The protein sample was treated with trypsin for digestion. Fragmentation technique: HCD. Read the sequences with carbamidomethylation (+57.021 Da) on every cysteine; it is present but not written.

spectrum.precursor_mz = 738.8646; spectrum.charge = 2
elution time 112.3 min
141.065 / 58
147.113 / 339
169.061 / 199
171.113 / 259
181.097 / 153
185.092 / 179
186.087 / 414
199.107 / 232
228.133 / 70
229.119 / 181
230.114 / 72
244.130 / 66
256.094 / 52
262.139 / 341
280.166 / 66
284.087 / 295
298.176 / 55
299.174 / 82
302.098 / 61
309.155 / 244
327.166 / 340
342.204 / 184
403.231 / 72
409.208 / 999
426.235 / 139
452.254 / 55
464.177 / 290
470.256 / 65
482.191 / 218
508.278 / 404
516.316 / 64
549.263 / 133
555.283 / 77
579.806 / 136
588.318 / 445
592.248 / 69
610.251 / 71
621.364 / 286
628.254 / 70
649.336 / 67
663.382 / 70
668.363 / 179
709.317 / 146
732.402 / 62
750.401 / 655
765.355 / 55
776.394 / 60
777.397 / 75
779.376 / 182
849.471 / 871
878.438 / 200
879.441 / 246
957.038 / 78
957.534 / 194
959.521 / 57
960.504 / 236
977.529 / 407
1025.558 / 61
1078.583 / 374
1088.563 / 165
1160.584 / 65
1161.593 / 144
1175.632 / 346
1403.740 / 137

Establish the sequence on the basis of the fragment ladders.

The neutral mass is 1475.715 Da for the 2+ precursor at m/z 738.8646.

The y series goes from the C-terminus, and its starting value is water plus a proton (19.018):
y1 147.113: +128.095 = K
y2 262.139: +115.026 = D
y3 409.208: +147.069 = F
y4 508.278: +99.070 = V
y5 621.364: +113.086 = L/I
y6 750.401: +129.037 = E
y7 849.471: +99.070 = V
y8 977.529: +128.058 = Q
y9 1078.583: +101.054 = T
y10 1175.632: +97.049 = P
MH+ exceeds the last y ion by 301.09, corresponding to a gap that may be D + W (this step gives no order)

Stepping through the b ions from the N-terminus, beginning from a proton (1.007):
b(n) 302.098: +301.091 = a gap that may be D + W (this step gives no order)
b(n) 628.254: +326.156 = a gap that this step does not resolve

Reading, N- to C-terminus: (301.091 Da)PTQVELVFDK (unresolved stretches are given as masses). Mass does not tell L from I, so L stands for either.

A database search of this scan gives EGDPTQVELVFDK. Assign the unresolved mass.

Gap 301.091 -> EGD (301.091)
The peptide's calculated mass is 1475.714 Da.

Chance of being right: 99%
Fragment annotation: 147.113 [y1]; 169.061 [b2-H2O]; 181.097 [PT-H2O internal]; 199.107 [PT internal]; 228.133 [QV internal]; 229.119 [VE internal]; 230.114 [TQ internal]; 244.130 [y2-H2O]; 262.139 [y2]; 284.087 [b3-H2O]; 302.098 [b3]; 309.155 [PTQ-H2O internal]; 327.166 [PTQ internal]; 342.204 [VEL internal]; 409.208 [y3]; 426.235 [PTQV internal]; 482.191 [b5-H2O]; 508.278 [y4]; 579.806 [y10-NH3++]; 588.318 [y10++]; 610.251 [b6-H2O]; 621.364 [y5]; 628.254 [b6]; 668.363 [PTQVEL internal]; 709.317 [b7-H2O]; 750.401 [y6]; 849.471 [y7]; 959.521 [y8-H2O]; 960.504 [y8-NH3]; 977.529 [y8]; 1078.583 [y9]; 1175.632 [y10]
Probably mixed in: LGEHNIDVLEGNEQFINAAK [z=3] - 171.113 [b2]; 403.231 [y4]; 516.316 [y5]; 663.382 [y6]; 878.438 [b8]